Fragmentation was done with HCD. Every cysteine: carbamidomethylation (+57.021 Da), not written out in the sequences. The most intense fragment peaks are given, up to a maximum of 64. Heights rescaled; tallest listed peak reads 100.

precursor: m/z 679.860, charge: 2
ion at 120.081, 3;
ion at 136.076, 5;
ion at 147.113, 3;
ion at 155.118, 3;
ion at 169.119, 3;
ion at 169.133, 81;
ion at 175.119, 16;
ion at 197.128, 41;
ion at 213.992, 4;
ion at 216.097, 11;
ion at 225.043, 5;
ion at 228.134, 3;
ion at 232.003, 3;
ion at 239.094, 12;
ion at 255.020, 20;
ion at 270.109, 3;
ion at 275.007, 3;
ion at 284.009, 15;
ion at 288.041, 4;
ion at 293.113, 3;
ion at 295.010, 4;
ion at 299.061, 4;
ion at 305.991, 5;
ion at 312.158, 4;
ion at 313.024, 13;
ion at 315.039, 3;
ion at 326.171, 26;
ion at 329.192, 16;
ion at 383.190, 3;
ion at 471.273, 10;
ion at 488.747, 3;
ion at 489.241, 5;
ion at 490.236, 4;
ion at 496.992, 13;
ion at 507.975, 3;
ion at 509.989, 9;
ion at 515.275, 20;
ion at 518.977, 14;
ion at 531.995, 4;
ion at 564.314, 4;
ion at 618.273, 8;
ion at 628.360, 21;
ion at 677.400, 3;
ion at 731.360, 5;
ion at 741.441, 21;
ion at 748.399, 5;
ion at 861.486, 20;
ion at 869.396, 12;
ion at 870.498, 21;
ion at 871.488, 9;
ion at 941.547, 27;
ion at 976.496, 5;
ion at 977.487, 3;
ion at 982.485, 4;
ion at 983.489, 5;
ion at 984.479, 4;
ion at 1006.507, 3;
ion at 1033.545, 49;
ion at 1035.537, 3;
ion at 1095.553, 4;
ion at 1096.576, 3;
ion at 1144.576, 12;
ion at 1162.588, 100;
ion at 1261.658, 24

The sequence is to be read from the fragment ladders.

The precursor m/z of 679.860 at charge 2+ translates to a neutral mass of 1357.705 Da.

The y-ion series, read from the C-terminus, with a start of 19.018 (water plus a proton):
y1 175.119: +156.101 = R
y3 329.192: +154.073 = a gap that could be G + P
y4 515.275: +186.083 = W
y5 628.360: +113.085 = L/I
y6 741.441: +113.081 = L/I
y8 1033.545: +292.104 = a gap that could be E + Y
y9 1162.588: +129.043 = E
y10 1261.658: +99.070 = V
The gap from the last y ion to the whole peptide (MH+) is 97.05, which corresponds to P

b ions, from the N-terminus, starting at a proton (1.007):
b2 197.128: +196.121 = a gap that could be P + V
b3 326.171: +129.043 = E
b4 489.241: +163.070 = Y
b5 618.273: +129.032 = E
b6 731.360: +113.087 = L/I

That gives PVEYELLW{154.073}R; these steps do not settle the rest. L is written for L/I.

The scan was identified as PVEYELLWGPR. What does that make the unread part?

154.073 = GP (calculated 154.074)
The whole peptide comes to 1357.703 Da, against 1357.705 measured.

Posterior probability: 99%
Peak labels: 1162.588 (y9); 169.133 (a2); 1033.545 (y8); 197.128 (b2); 326.171 (b3); 1261.658 (y10); 741.441 (y6); 628.360 (y5); 515.275 (y4); 329.192 (y3); 175.119 (y1); 1144.576 (y9-H2O); 618.273 (b5); 136.076 (imm. Y); 489.241 (b4); 731.360 (b6); 293.113 (int(EY))